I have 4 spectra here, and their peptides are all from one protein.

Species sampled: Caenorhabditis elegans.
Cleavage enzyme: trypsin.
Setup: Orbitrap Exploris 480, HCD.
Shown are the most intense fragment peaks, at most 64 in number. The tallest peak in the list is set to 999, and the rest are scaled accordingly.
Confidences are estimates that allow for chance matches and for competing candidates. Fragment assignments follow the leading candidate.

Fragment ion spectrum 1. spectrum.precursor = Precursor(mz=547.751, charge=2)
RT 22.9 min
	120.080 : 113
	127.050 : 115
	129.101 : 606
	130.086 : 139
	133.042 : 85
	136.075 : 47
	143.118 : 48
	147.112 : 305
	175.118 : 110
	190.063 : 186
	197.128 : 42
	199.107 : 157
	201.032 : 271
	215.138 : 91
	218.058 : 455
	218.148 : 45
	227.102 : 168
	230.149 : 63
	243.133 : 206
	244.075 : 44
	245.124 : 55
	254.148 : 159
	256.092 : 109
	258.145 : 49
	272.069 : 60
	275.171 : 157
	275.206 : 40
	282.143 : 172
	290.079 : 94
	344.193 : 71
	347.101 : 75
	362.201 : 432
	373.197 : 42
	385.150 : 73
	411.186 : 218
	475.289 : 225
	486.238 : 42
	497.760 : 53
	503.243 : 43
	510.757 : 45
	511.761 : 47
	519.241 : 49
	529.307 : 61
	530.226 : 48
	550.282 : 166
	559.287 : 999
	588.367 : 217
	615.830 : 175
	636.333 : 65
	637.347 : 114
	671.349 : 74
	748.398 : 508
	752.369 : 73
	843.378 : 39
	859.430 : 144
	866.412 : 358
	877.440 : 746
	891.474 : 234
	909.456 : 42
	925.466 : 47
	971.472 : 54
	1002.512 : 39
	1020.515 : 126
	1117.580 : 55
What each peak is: y1 +K 147.112, y2 +A 218.148, y3 +G 275.171, y4 +S 362.201, y5 +L 475.289, y6 +L 588.367, y7 +C[Carbamidomethyl] 748.398, y8 +E 877.440, y9++ +C[Carbamidomethyl] 519.241, b2 +GC[Carbamidomethyl] 218.058, b3 +E 347.101, y1-H2O 129.101, y1-NH3 130.086, y3-NH3 258.145, y4-H2O 344.193, y8-H2O 859.430, a2 190.063, imm(C(cam)) 133.042
Plausible peptides: {"GC[Carbamidomethyl]EC[Carbamidomethyl]LLSGAK": 0.99}

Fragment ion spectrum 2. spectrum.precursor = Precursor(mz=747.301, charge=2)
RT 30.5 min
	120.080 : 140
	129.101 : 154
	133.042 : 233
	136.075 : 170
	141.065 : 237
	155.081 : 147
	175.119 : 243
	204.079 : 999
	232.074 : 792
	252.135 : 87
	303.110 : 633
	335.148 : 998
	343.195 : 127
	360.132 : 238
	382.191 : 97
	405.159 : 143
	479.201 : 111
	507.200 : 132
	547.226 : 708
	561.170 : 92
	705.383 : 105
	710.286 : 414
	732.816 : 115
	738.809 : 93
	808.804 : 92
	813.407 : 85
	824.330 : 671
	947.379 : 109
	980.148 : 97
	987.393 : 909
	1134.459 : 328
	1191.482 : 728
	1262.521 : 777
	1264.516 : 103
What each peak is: y1 +R 175.119, y2 +C[Carbamidomethyl] 335.148, y4 +PD 547.226, y5 +Y 710.286, y6 +N 824.330, y7 +Y 987.393, y8 +F 1134.459, y9 +G 1191.482, y10 +A 1262.521, b2 +C[Carbamidomethyl]A 232.074, b3 +A 303.110, b4 +G 360.132, b5 +F 507.200, a1 133.042, a2 204.079, a5 479.201, imm(F) 120.080, imm(Y) 136.075
Plausible peptides: {"C[Carbamidomethyl]AAGFYNYPDC[Carbamidomethyl]R": 0.99}

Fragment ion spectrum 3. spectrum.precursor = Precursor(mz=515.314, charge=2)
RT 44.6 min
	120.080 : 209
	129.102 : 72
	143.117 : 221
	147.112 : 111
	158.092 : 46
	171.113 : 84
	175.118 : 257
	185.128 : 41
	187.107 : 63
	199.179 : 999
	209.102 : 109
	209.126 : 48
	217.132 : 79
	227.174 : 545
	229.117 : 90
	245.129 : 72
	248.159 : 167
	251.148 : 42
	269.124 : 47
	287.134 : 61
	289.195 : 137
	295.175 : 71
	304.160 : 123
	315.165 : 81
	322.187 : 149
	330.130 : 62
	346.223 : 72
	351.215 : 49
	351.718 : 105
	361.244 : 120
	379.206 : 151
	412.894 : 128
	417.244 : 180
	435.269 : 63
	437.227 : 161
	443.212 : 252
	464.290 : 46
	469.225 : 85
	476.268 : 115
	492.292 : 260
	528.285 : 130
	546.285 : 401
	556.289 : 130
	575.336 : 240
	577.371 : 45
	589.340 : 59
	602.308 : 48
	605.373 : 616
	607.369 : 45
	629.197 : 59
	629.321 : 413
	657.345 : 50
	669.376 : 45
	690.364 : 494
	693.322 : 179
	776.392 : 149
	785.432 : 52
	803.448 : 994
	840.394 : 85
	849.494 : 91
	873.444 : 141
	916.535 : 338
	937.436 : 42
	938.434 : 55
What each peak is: y1 +K 147.112, y2 +T 248.159, y3 +I 361.244, y4 +D 476.268, y5 +V 575.336, y6 +D 690.364, y7 +I 803.448, y8 +L 916.535, b2 +IL 227.174, b6 669.376, y1-H2O 129.102, y7-H2O 785.432, a2 199.179, int DVD 330.130, int IDVD 443.212
Plausible peptides: {"ILIDVDITK": 0.99}

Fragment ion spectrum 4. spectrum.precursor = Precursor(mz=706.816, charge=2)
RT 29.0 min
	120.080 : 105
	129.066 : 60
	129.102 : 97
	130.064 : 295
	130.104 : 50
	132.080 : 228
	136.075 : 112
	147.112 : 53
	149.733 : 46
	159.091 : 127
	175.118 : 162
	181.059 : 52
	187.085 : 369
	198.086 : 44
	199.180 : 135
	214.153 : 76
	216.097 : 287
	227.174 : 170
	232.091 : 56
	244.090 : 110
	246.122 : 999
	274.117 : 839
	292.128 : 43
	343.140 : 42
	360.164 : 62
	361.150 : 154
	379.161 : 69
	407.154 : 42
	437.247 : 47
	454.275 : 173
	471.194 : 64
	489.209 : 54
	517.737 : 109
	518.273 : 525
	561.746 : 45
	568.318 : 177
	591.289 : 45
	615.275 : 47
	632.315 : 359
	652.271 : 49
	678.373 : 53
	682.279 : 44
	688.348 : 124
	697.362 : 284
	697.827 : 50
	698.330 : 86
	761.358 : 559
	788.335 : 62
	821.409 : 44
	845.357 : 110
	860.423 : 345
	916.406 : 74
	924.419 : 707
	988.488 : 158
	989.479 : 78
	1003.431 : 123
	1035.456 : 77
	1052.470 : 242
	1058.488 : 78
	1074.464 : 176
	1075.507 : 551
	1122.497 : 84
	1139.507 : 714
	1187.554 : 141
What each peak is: y1 +R 175.118, y4 +PM[Oxidation]V 518.273, y5 +N 632.315, y6 +E 761.358, y7 +Y 924.419, y8 +Q 1052.470, y9 +S 1139.507, b2 +SW 274.117, b3 +S 361.150, b4 +Q 489.209, b5 +Y 652.271, y4-CH4SO 454.275, y5-CH4SO 568.318, y6-CH4SO 697.362, y7-CH4SO 860.423, y8-NH3 1035.456, y8-H2O++ 517.737, y9-CH4SO 1075.507, y9-NH3++ 561.746, b3-H2O 343.140, b4-H2O 471.194, a2 246.122, int SQ-H2O 198.086, int SQ 216.097, int EN 244.090, int QY 292.128, int SQY 379.161, int YEN 407.154, imm(Y) 136.075, imm(W) 159.091
Plausible peptides: {"SWSQYENPM[Oxidation]VR": 0.99}

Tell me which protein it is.
Laminin-like protein epi-1 (epi-1, Q21313).